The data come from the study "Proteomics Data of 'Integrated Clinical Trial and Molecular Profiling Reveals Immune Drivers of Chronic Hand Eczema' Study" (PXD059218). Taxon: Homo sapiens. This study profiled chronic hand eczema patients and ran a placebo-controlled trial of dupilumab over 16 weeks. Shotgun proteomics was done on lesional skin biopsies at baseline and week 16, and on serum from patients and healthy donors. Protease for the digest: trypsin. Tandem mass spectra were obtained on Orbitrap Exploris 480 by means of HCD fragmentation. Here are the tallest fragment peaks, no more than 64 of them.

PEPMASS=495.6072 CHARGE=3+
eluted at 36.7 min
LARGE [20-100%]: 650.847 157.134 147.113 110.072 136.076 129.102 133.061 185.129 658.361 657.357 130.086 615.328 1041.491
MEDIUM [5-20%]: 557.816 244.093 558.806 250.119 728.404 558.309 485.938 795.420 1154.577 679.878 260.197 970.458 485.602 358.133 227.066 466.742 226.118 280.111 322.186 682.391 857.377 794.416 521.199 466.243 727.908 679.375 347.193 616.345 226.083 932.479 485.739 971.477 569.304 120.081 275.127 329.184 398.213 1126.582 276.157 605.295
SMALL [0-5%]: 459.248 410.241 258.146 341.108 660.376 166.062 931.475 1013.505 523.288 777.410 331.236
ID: AIADAEQRGELAIK, probability 0.50 or AIADAEQRGELALK, probability 0.50
Peak identities (top candidate): 129.102: y1-18, 130.086: y1-17, 147.113: y1, 157.134: a2, 185.129: b2, 260.197: y2, 331.236: y3, 557.816: y10^2, 615.328: y11^2, 650.847: y12^2, 1013.505: a10, 1041.491: b10, 1126.582: a11, 1154.577: b11